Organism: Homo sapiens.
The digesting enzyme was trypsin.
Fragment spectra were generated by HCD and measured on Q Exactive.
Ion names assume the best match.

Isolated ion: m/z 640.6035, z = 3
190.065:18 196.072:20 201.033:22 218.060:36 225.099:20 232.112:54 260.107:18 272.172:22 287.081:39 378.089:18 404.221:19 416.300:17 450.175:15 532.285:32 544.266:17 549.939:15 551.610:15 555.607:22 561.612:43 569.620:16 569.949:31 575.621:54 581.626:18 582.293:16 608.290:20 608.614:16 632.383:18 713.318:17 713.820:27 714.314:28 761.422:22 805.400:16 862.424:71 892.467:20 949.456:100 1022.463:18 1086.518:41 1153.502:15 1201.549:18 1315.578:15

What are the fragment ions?
m/z 404.221: y3
m/z 532.285: y4
m/z 805.400: y6
m/z 862.424: y7
m/z 949.456: y8
m/z 1086.518: y9
m/z 1201.549: y10
m/z 1315.578: y11
m/z 218.060: b2
m/z 378.089: b3
m/z 713.318: y12-H2O²⁺
m/z 713.820: y12-NH3²⁺
m/z 190.065: a2
m/z 225.099: internal HS
m/z 232.112: internal C[+57.0215]V-CO
m/z 260.107: internal C[+57.0215]V

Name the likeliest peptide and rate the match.
GC[+57.0215]C[+57.0215]VQNDHSGC[+57.0215]IQTQR (near certain)